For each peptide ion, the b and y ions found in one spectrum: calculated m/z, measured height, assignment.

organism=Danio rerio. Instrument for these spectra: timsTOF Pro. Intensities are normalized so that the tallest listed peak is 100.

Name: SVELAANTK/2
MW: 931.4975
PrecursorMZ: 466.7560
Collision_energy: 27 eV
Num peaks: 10
248.160 23 y2
316.150 13 b3
362.203 26 y3
429.234 9 b4
433.241 29 y4
504.278 100 y5
617.362 29 y6
685.352 5 b7
746.404 57 y7
845.473 2 y8

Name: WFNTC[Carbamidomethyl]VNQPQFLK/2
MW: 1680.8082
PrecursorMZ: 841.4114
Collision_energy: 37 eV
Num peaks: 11
334.155 65 b2
448.198 20 b3
549.246 98 b4
632.377 71 y5
760.435 78 y6
808.345 55 b6
874.478 22 y7
922.388 39 b7
973.547 100 y8
1234.625 37 y10
1348.668 35 y11

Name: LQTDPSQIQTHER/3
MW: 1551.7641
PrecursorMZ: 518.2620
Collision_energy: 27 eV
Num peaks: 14
304.162 100 y2
441.220 61 y3
456.238 78 y7²⁺
542.268 57 y4
548.281 78 y9²⁺
605.794 67 y10²⁺
642.309 9 b6
656.318 44 y11²⁺
670.327 56 y5
770.368 19 b7
783.411 21 y6
911.469 41 y7
998.501 58 y8
1311.629 28 y11

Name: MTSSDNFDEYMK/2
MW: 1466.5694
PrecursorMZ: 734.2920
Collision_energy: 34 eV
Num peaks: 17
233.095 100 b2
278.153 55 y2
320.127 85 b3
441.217 90 y3
522.186 61 b5
570.259 63 y4
636.229 31 b6
685.286 15 y5
783.298 18 b7
832.355 82 y6
898.325 18 b8
946.398 91 y7
1061.424 30 y8
1148.456 18 y9
1190.431 13 b10
1235.489 72 y10
1336.536 15 y11

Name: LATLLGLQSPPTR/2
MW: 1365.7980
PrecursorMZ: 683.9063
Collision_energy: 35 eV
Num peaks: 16
286.176 73 b3
373.219 85 y3
399.260 36 b4
470.272 38 y4
512.344 35 b5
557.304 63 y5
569.366 63 b6
682.450 58 b7
685.363 33 y6
798.447 100 y7
810.508 28 b8
855.468 94 y8
897.540 11 b9
968.552 70 y9
1081.636 11 y10
1182.684 23 y11

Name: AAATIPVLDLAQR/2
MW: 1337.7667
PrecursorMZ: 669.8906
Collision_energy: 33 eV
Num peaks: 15
214.119 21 b3
303.178 12 y2
315.166 11 b4
374.215 14 y3
428.250 16 b5
487.299 24 y4
525.303 7 b6
602.326 10 y5
624.372 10 b7
715.410 12 y6
814.478 11 y7
911.531 100 y8
1024.615 5 y9
1125.663 2 y10
1196.700 9 y11

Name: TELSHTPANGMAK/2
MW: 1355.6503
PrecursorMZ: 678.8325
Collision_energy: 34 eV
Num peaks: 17
218.150 73 y2
231.098 19 b2
406.212 100 y4
431.214 43 b4
568.273 34 b5
591.292 26 y6
669.320 29 b6
688.345 91 y7
766.373 11 b7
789.392 54 y8
926.451 31 y9
1008.474 23 b10
1013.483 23 y10
1126.567 20 y11
1139.515 32 b11
1210.552 10 b12
1255.610 21 y12

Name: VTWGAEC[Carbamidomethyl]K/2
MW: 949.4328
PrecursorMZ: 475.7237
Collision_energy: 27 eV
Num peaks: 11
201.123 5 b2
307.143 38 y2
387.203 1 b3
436.186 11 y3
444.224 1 b4
507.223 22 y4
515.261 1 b5
564.245 100 y5
644.304 2 b6
750.324 90 y6
851.372 35 y7

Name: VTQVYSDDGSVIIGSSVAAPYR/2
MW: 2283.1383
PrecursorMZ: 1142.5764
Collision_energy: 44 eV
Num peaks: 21
329.182 63 b3
428.250 37 b4
435.235 100 y3
506.272 87 y4
577.309 37 y5
591.314 38 b5
676.378 22 y6
678.346 23 b6
763.410 54 y7
793.373 17 b7
850.442 44 y8
907.463 17 y9
908.400 9 b8
965.421 10 b9
1020.547 18 y10
1133.631 19 y11
1151.521 40 b11
1232.700 10 y12
1264.606 25 b12
1491.780 20 y15
1606.807 10 y16

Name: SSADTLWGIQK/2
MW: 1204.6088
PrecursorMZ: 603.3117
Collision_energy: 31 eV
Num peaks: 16
246.108 34 b3
275.171 34 y2
361.135 28 b4
388.255 39 y3
445.277 97 y4
462.183 30 b5
575.267 65 b6
631.356 100 y5
744.440 49 y6
761.346 19 b7
818.368 27 b8
845.488 67 y7
960.515 57 y8
1031.552 39 y9
1059.510 23 b10
1118.584 21 y10

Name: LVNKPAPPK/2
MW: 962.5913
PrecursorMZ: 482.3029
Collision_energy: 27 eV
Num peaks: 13
213.160 46 b2
244.166 37 y2
327.203 35 b3
341.218 98 y3
412.255 19 y4
455.298 12 b4
509.308 100 y5
552.350 30 b5
623.388 39 b6
637.403 15 y6
720.440 16 b7
751.446 49 y7
850.515 20 y8

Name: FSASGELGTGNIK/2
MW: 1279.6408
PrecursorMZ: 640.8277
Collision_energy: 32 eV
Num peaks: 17
306.145 43 b3
393.177 25 b4
431.261 43 y4
450.198 23 b5
532.309 100 y5
579.241 51 b6
589.330 76 y6
692.325 12 b7
702.414 10 y7
749.346 29 b8
831.457 45 y8
888.479 68 y9
975.511 55 y10
1021.458 13 b11
1046.548 23 y11
1133.580 21 y12
1134.543 56 b12

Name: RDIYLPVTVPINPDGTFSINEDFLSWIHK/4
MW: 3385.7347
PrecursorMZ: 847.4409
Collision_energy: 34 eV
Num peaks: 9
274.645 15 b4²⁺
548.283 15 b4
661.367 100 b5
857.488 55 b7
897.446 93 y15²⁺
1003.486 68 y17²⁺
1057.604 40 b9
1060.508 35 y18²⁺
1165.576 40 y20²⁺